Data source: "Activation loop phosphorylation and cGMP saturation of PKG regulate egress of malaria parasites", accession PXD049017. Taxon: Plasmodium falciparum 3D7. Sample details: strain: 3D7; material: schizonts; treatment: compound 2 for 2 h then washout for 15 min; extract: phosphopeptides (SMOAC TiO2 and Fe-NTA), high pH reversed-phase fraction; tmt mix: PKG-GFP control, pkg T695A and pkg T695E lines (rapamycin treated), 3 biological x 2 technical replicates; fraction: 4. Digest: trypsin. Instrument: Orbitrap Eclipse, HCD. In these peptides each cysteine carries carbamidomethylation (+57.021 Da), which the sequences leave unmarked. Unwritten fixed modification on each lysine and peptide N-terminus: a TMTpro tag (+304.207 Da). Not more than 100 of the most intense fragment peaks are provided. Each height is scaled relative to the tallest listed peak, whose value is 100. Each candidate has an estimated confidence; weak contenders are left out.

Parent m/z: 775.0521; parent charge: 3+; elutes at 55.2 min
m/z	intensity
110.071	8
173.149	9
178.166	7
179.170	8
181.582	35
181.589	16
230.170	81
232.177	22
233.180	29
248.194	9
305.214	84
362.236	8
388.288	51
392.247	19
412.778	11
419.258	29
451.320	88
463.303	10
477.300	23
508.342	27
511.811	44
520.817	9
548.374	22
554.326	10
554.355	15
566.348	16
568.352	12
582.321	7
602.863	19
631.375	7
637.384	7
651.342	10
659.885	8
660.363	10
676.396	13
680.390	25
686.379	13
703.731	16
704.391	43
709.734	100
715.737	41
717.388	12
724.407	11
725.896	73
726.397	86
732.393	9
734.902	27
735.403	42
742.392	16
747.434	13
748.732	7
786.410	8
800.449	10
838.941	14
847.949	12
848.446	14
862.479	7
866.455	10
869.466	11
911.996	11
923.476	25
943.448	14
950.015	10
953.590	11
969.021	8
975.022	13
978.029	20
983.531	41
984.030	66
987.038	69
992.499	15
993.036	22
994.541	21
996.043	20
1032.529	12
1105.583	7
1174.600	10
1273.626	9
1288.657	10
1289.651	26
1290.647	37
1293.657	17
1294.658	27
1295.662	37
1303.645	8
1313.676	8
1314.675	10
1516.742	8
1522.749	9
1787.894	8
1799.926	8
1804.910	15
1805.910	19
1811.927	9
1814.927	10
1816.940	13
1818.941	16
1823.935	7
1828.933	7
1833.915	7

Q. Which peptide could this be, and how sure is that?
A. SKES[+79.9663]LS[+79.9663]GGENDK - 99%

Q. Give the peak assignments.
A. 451.320 y(1), 305.214 whole tag, 511.811 b(4)-H3PO4^2, 923.476 y(6), 680.390 y(3), 477.300 b(3)^2, 392.247 b(1), 566.348 y(2), 742.392 precursor-H3PO4^3, 992.499 y(7)-H3PO4, 848.446 y(5)-H2O, 568.352 b(5)-H3PO4^2, 953.590 b(3), 412.778 b(2)^2, 866.455 y(5), 1833.915 y(11)-H3PO4, 1105.583 y(8)-H3PO4

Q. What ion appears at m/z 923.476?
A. The annotation at m/z 923.476 is y(6), which stands for the last 6 residues (GGENDK), charge 1+.

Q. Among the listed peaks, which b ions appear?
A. b1, b2 and b3.

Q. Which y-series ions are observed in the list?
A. y1, y2, y3, y5 and y6.

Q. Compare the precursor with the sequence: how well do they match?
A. Using the theoretical m/z of 775.0515, one obtains an error of +0.8 ppm.